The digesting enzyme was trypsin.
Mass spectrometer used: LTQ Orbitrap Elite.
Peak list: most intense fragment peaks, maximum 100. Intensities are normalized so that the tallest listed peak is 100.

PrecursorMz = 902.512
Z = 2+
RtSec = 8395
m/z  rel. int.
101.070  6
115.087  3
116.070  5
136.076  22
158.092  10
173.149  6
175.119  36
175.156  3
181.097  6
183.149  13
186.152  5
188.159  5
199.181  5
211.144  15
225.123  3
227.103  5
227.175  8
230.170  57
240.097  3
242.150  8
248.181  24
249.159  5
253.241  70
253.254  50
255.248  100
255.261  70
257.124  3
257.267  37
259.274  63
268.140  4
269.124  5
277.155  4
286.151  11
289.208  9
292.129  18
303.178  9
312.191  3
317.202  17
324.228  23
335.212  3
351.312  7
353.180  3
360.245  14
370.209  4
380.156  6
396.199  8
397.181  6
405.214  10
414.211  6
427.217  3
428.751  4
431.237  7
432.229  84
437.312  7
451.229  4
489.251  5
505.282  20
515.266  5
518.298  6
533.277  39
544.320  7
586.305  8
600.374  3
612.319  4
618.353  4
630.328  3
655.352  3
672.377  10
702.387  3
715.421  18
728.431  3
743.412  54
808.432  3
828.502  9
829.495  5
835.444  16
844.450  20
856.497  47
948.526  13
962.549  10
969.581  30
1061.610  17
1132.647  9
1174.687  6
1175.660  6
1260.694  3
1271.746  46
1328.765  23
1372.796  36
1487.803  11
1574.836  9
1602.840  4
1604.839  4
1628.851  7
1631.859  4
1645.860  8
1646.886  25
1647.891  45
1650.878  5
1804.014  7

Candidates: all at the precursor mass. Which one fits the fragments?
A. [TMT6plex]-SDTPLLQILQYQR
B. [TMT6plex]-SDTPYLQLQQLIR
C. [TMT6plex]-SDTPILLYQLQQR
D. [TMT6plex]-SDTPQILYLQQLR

Answer: C ([TMT6plex]-SDTPILLYQLQQR). Matched b and y ions per candidate: 14 for A, 9 for B, 20 for C and 11 for D.

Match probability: 99%
Fragment assignments:
| m/z | ion |
|---|---|
| 432.229 | b2 |
| 230.170 | cleaved tag |
| 743.412 | b5 |
| 856.497 | b6 |
| 1271.746 | y10 |
| 533.277 | b3 |
| 175.119 | y1 |
| 1372.796 | y11 |
| 969.581 | b7 |
| 324.228 | int. PIL |
| 136.076 | immonium Y |
| 505.282 | a3 |
| 715.421 | a5 |
| 1061.610 | y8 |
| 317.202 | b1 |
| 835.444 | y6 |
| 948.526 | y7 |
| 286.151 | y2-NH3 |
| 405.214 | int. LYQ |
| 672.377 | y5 |
| 158.092 | y1-NH3 |
| 289.208 | a1 |
| 828.502 | a6 |
| 303.178 | y2 |
| 1132.647 | b8 |
| 431.237 | y3 |
| 437.312 | int. PILL |
| 544.320 | y4 |
| 1804.014 | prec |
| 1174.687 | y9 |
| 518.298 | int. LLYQ |
| 101.070 | immonium Q |
| 515.266 | b3-H2O |
| 612.319 | b4-H2O |
| 370.209 | int. QLQ |
| 728.431 | int. PILLYQ |
| 600.374 | int. PILLY |
| 427.217 | int. DTPI |
| 312.191 | int. TPI |
| 1260.694 | b9 |
| 655.352 | y5-NH3 |
| 630.328 | b4 |